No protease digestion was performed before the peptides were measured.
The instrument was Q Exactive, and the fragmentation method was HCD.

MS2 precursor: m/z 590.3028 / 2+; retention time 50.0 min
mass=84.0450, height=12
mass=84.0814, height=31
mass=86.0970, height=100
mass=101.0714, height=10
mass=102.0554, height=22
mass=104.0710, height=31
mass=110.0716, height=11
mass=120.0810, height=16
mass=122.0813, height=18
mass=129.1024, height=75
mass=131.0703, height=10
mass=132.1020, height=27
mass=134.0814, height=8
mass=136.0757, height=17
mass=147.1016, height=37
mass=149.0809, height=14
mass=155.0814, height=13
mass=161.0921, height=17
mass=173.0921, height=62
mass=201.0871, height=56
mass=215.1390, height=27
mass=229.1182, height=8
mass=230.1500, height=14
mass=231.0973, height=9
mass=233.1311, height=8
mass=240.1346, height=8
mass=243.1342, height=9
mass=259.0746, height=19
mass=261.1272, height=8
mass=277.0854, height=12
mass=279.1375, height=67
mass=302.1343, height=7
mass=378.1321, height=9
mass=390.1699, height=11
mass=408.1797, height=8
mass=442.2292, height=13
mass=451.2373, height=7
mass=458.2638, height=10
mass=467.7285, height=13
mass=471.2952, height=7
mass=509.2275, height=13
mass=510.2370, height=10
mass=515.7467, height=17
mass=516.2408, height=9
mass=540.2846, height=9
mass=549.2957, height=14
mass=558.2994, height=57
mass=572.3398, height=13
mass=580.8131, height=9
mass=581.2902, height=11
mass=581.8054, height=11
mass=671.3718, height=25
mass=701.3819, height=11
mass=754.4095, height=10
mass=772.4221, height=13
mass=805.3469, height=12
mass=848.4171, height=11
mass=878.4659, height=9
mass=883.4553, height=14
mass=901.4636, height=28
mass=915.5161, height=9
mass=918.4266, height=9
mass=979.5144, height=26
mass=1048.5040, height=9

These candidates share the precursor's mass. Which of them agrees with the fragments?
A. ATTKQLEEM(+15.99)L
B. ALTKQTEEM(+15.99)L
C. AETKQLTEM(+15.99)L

C - AETKQLTEM(+15.99)L. Matching the b and y ions to the spectrum gives 8 for A, 7 for B and 13 for C.

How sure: almost certain, 99%
Labelled peaks:
  132.1020 y1
  279.1375 y2
  408.1797 y3
  509.2275 y4
  878.4659 y7
  979.5144 y8
  201.0871 b2
  302.1343 b3
  671.3718 b6
  772.4221 b7
  901.4636 b8
  451.2373 b8++
  1048.5040 b9
  215.1390 y2-CH4SO
  261.1272 y2-H2O
  390.1699 y3-H2O
  915.5161 y8-CH4SO
  754.4095 b7-H2O
  883.4553 b8-H2O
  442.2292 b8-H2O++
  515.7467 b9-H2O++
  516.2408 b9-NH3++
  173.0921 a2
  558.2994 precursor-CH4SO++
  581.2902 precursor-H2O++
  230.1500 internal TK
  231.0973 internal ET
  259.0746 internal EM(+15.99)-H2O
  277.0854 internal EM(+15.99)
  378.1321 internal TEM(+15.99)
  471.2952 internal TKQL
  84.0450 imm E-H2O
  84.0814 imm K-NH3
  86.0970 imm L/I
  101.0714 imm Q
  102.0554 imm E